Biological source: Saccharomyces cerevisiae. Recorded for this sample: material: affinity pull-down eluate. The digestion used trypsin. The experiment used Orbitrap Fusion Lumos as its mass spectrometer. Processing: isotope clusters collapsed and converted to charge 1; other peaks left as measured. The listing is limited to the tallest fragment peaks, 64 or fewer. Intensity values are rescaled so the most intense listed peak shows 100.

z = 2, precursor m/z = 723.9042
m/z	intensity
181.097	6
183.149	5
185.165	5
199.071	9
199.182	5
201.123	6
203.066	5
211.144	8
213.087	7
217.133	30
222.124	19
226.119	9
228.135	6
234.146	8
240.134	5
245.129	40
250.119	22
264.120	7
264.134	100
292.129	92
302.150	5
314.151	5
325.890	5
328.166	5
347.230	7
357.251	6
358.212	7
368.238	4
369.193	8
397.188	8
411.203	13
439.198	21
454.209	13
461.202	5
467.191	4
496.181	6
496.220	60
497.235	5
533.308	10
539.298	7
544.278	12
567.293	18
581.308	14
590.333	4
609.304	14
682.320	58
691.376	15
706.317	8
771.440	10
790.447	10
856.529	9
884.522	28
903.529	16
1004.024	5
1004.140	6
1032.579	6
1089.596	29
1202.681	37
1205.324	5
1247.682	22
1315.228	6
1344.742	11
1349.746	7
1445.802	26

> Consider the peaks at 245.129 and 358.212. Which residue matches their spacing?
The gap amounts to 113.083; the matching residue is leucine or isoleucine (L/I) at residue mass 113.084.

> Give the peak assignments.
217.133,a2
234.146,y2
245.129,b2
347.230,y3
358.212,b3
533.308,y4
544.278,b5
590.333,y5
691.376,y6
790.447,y7
903.529,y8
1032.579,y9
1089.596,y10
1202.681,y11
1349.746,y12

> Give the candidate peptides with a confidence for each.
PFLGEIVTGWISK
Chance of being right: 99%

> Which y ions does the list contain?
y2, y3, y4, y5, y6, y7, y8, y9, y10, y11 and y12.

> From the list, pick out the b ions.
b2, b3 and b5.

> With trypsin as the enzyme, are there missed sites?
None.